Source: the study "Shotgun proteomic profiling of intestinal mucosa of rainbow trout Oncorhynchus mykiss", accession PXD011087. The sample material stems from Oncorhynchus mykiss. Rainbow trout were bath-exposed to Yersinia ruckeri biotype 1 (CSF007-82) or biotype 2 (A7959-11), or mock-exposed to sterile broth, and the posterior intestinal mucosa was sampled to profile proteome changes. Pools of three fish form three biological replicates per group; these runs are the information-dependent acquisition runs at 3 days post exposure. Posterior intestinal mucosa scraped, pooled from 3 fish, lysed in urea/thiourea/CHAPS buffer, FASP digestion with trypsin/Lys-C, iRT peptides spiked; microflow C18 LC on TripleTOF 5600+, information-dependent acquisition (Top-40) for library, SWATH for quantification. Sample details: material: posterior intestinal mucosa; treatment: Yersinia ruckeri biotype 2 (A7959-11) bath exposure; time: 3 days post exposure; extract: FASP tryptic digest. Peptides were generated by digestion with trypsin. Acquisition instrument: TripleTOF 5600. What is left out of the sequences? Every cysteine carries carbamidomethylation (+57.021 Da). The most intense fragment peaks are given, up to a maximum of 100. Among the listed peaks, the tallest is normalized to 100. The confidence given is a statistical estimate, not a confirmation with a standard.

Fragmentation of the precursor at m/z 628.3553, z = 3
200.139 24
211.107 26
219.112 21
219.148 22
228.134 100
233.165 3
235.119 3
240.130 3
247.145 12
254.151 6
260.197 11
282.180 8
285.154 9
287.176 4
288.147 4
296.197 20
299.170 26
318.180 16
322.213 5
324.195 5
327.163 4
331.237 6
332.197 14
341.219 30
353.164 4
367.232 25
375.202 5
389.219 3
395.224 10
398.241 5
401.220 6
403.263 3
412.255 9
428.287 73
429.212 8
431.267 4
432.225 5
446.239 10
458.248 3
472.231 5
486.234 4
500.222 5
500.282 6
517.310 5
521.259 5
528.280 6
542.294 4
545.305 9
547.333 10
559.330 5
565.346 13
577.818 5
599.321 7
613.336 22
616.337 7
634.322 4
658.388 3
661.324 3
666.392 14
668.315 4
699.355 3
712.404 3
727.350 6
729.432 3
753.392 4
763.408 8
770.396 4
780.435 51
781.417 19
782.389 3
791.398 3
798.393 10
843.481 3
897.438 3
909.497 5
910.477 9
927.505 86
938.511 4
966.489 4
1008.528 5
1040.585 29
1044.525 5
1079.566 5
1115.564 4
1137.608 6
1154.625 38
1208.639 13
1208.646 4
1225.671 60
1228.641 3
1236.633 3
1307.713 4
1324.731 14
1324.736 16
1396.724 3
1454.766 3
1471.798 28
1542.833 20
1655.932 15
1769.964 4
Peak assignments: 260.197 y2 +LK, 331.237 y3 +A, 428.287 y4 +P, 565.346 y5 +H, 666.392 y6 +T, 780.435 y7 +N, 927.505 y8 +F, 1040.585 y9 +L, 1154.625 y10 +N, 577.818 y10++, 1225.671 y11 +A, 613.336 y11++, 1324.736 y12 +V, 1471.798 y13 +F, 1542.833 y14 +A, 1655.932 y15 +L, 1769.964 y16 +N, 228.134 b2 +LN, 341.219 b3 +L, 412.255 b4 +A, 559.330 b5 +F, 658.388 b6 +V, 729.432 b7 +A, 843.481 b8 +N, 763.408 y7-NH3, 909.497 y8-H2O, 910.477 y8-NH3, 1137.608 y10-NH3, 1208.639 y11-NH3, 1307.713 y12-NH3, 1454.766 y13-NH3, 211.107 b2-NH3, 324.195 b3-NH3, 395.224 b4-NH3, 542.294 b5-NH3, 712.404 b7-NH3, 200.139 a2, 219.112 int(AF), 219.148 int(FV-CO), 235.119 int(HP), 247.145 int(FV), 282.180 int(PAL), 285.154 int(VAN), 299.170 int(NLA), 318.180 int(AFV), 332.197 int(LAF), 375.202 int(NLF), 389.219 int(AFVA), 398.241 int(VANL), 431.267 int(LAFV), 432.225 int(FVAN), 446.239 int(NLAF), 500.222 int(FNTH)
ID: LNLAFVANLFNTHPALK (99%)
Mods: none | Formula: C89H139N23O22 | Matched intensity: 77% | Bonds covered: 15 of 16 | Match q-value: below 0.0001